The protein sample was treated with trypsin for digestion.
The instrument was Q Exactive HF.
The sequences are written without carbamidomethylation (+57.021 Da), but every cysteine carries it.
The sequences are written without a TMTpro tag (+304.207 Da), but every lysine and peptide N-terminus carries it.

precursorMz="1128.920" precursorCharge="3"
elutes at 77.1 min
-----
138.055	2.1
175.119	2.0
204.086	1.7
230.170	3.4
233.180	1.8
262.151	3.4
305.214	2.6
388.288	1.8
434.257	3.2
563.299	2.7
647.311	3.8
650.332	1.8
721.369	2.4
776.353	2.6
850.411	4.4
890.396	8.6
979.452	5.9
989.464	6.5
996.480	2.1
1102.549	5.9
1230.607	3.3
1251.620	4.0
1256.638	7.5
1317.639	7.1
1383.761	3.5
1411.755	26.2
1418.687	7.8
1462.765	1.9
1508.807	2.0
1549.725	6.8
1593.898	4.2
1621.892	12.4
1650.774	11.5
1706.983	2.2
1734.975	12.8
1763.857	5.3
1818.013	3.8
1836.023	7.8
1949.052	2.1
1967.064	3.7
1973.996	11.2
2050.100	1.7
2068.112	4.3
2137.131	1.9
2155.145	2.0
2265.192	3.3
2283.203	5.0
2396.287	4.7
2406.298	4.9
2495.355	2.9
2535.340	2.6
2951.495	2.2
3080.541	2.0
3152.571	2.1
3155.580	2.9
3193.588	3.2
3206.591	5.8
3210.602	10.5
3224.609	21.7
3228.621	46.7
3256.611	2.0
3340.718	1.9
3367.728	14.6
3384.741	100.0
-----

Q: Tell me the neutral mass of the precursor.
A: 3383.738 Da, calculated as (m/z − 1.00728) × 3.

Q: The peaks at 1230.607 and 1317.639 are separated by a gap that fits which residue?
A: Gap 87.032: serine (S), residue mass 87.032.

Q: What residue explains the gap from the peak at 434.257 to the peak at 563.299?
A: Gap: 129.042 | Match: glutamate (E) | Residue mass: 129.043

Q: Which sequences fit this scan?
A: EESAEEKPLLTMTSQLVNEQQESR (99%)

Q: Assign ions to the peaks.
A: 175.119 (y1) | 262.151 (y2) | 305.214 (cleaved tag) | 434.257 (b1) | 563.299 (b2) | 647.311 (y5) | 650.332 (b3) | 721.369 (b4) | 776.353 (y6) | 850.411 (b5) | 890.396 (y7) | 979.452 (b6) | 989.464 (y8) | 1102.549 (y9) | 1230.607 (y10) | 1317.639 (y11) | 1383.761 (a7) | 1411.755 (b7) | 1418.687 (y12) | 1508.807 (b8) | 1549.725 (y13) | 1593.898 (a9) | 1621.892 (b9) | 1650.774 (y14) | 1706.983 (a10) | 1734.975 (b10) | 1763.857 (y15) | 1818.013 (b11-H2O) | 1836.023 (b11) | 1949.052 (b12-H2O) | 1967.064 (b12) | 1973.996 (y17) | 2050.100 (b13-H2O) | 2068.112 (b13) | 2137.131 (b14-H2O) | 2155.145 (b14) | 2265.192 (b15-H2O) | 2283.203 (b15) | 2396.287 (b16) | 2406.298 (y18) | 2495.355 (b17) | 2535.340 (y19) | 2951.495 (y23) | 3193.588 (b23-NH3) | 3384.741 (p)

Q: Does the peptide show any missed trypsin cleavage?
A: Missed cleavages: none.

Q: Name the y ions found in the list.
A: y1, y2, y5, y6, y7, y8, y9, y10, y11, y12, y13, y14, y15, y17, y18, y19 and y23.